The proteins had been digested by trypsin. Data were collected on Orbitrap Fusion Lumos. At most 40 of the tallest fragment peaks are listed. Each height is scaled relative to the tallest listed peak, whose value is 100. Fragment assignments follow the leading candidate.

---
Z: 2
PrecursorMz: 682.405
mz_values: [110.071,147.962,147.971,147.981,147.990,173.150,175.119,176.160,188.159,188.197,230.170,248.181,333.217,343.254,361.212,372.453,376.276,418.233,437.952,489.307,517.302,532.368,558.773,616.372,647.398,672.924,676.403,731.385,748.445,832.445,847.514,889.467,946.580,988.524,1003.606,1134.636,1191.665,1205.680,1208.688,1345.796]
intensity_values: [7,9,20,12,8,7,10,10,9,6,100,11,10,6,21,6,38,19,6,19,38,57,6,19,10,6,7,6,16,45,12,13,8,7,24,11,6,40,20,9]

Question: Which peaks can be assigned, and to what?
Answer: 376.276 (y1); 532.368 (y3); 647.398 (y4); 748.445 (y5); 847.514 (y6); 946.580 (y7); 1003.606 (y8); 361.212 (b1); 418.233 (b2); 517.302 (b3); 616.372 (b4); 832.445 (b6); 889.467 (b7); 333.217 (a1); 489.307 (a3); 230.170 (cleaved tag)

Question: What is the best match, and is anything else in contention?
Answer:
1. (+229.16)-MGVVTDGVK(+229.16), secure

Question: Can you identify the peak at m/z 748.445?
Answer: You are looking at y5 at m/z 748.445, which corresponds to the last 5 residues (TDGVK), charge 1+.

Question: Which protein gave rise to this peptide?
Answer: Electron transfer flavoprotein subunit beta (CLDND2, A0A8C0M9L7), residues 236 to 244; the same sequence is also encoded elsewhere (other genes: 1).